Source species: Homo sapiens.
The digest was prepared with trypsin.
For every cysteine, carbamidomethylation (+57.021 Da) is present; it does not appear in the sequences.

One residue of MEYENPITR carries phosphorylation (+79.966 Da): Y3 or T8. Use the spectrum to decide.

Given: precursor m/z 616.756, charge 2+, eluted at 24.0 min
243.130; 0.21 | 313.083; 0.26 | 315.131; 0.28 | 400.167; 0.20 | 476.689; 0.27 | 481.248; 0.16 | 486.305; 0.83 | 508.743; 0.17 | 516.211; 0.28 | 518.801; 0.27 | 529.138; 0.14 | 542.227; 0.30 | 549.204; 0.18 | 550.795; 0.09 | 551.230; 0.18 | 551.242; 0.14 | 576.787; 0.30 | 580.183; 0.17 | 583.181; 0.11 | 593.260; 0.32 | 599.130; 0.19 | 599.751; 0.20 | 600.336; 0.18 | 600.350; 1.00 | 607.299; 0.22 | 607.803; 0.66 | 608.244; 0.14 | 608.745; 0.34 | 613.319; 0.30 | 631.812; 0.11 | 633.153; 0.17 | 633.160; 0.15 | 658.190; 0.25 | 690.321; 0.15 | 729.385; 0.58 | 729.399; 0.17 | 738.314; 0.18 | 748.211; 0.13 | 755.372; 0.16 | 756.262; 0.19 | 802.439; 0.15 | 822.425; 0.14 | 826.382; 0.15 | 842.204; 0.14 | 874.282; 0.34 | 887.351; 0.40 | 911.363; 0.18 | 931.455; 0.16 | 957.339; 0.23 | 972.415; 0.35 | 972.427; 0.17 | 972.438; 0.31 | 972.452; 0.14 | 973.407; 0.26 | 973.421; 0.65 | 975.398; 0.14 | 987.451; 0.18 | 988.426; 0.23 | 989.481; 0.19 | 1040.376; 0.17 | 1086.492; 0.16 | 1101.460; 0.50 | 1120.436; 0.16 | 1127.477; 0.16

For y4 at 486.305, y5 at 600.350 and y6 at 729.385, Y3 gives a match and placement on T8 gives none. The modification is on Y3: MEY(ph)ENPITR.

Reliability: 99%
Peak identities: 486.305 (y4), 542.227 (y8-18^2), 551.230 (y8^2), 600.350 (y5), 608.244 (precursor-17^2), 633.160 (b4), 729.385 (y6), 957.339 (b7), 972.415 (y7), 1040.376 (b8-18), 1101.460 (y8)